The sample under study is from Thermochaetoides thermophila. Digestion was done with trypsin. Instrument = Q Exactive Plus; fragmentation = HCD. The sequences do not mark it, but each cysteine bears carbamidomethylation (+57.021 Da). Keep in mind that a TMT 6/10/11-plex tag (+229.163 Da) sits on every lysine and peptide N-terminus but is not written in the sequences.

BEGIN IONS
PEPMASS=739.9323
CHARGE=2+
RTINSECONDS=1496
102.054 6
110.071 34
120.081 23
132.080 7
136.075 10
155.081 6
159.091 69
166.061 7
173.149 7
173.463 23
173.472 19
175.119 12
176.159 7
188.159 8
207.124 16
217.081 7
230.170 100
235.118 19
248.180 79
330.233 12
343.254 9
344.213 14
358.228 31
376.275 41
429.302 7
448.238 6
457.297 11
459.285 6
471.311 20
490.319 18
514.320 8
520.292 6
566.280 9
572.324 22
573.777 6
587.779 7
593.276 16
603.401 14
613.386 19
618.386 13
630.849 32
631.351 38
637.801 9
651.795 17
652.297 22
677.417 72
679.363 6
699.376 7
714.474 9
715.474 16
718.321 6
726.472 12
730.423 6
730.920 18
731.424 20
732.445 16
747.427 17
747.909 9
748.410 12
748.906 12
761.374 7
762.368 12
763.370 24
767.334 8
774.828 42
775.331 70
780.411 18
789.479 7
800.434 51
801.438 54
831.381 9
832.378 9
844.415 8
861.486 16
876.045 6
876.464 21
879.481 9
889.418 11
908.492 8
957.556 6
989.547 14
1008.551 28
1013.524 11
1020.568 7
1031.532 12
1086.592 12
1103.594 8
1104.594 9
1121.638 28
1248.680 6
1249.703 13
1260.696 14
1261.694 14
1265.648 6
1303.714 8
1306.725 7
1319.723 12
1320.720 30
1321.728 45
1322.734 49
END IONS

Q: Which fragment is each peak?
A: 376.275 -> y1 +K | 490.319 -> y2 +N | 603.401 -> y3 +I | 732.445 -> y4 +E | 861.486 -> y5 +E | 1008.551 -> y6 +F | 1121.638 -> y7 +L | 358.228 -> b1 +Q | 471.311 -> b2 +L | 618.386 -> b3 +F | 747.427 -> b4 +E | 876.464 -> b5 +E | 989.547 -> b6 +I | 1103.594 -> b7 +N | 330.233 -> a1 | 730.920 -> p-H2O²⁺ | 731.424 -> p-NH3²⁺ | 102.054 -> Imm-E | 120.081 -> Imm-F | 230.170 -> tag ion | 1104.594 -> b7+i

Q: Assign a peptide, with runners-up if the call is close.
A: QLFEEINK - 99%

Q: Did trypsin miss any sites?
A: Count: 0.

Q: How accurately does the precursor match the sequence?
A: That is an error of -3.1 ppm, since the calculated m/z is 739.9346.

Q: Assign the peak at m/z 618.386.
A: The signal at m/z 618.386 is annotated b3: the first 3 residues (QLF), charge 1+.

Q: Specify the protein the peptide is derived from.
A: Uncharacterized protein (CTHT_0051450, G0SDE0, Chaetomium thermophilum), residues 694 to 701.